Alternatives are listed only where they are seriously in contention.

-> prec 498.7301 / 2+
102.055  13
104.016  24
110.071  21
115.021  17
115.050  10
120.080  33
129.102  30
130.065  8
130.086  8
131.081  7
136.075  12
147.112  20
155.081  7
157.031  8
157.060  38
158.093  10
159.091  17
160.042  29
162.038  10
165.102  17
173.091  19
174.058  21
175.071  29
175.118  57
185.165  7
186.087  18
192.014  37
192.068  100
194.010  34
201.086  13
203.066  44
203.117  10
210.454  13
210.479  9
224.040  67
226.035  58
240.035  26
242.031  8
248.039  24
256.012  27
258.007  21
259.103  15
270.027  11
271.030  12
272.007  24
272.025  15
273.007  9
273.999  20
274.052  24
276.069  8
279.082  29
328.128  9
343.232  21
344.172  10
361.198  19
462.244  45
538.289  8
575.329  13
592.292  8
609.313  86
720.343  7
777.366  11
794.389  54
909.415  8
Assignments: y1 +R 175.118; y2 +W 361.198; y3 +T 462.244; y4 +F 609.313; y6 +GQ 794.389; y7 +D 909.415; b2 +SD 203.066; y1-NH3 158.093; y2-NH3 344.172; y4-NH3 592.292; y5-NH3 720.343; y6-NH3 777.366; a2 175.071; imm. F 120.080; imm. W 159.091
Possible identities:
- SDGQFTWR (99%)
Mods: none
Error: -0.4 ppm

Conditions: The proteins had been digested by trypsin. Run on Q Exactive HF.